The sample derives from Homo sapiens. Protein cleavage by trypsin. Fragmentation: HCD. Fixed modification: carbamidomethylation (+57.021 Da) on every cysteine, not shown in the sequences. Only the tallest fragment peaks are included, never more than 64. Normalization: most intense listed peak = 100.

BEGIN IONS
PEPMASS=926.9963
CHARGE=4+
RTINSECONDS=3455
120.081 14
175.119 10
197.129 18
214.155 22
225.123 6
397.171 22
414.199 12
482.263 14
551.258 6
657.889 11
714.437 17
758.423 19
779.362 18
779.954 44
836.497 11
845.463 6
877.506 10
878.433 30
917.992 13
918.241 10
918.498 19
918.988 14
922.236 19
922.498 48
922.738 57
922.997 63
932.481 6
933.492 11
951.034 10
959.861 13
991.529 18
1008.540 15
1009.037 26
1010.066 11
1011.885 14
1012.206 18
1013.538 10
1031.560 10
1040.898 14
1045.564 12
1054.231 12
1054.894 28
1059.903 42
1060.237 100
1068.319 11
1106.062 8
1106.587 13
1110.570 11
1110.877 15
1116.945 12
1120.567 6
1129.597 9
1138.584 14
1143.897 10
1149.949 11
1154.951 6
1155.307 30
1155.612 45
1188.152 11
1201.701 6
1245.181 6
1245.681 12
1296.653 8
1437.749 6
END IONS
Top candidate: QIDGIGSGVNFQLNNQHKFNILILYSTTRKER at M+1
Probability correct: 0.35
Other possibilities: QIDGIGSGVN[Deamidated]FQLNNQHKFNILILYSTTRKER (0.20); QIDGIGSGVNFQLNN[Deamidated]QHKFNILILYSTTRKER (0.10); QIDGIGSGVNFQ[Deamidated]LNNQHKFNILILYSTTRKER (0.10)
Neutral mass: 3703.956 Da (M+1 peak)
Explained peaks (top candidate): F immonium 120.081; y1 175.119; a2 214.155; b2-17 225.123; b4-17 397.171; b4 414.199; y14^2 877.506; parent-17^4 922.498; y23^3 959.861; y25^3 1011.885; y26^3 1040.898; y27^3 1059.903; y27^3 13C 1060.237; y30^3 1154.951; y19^2 1188.152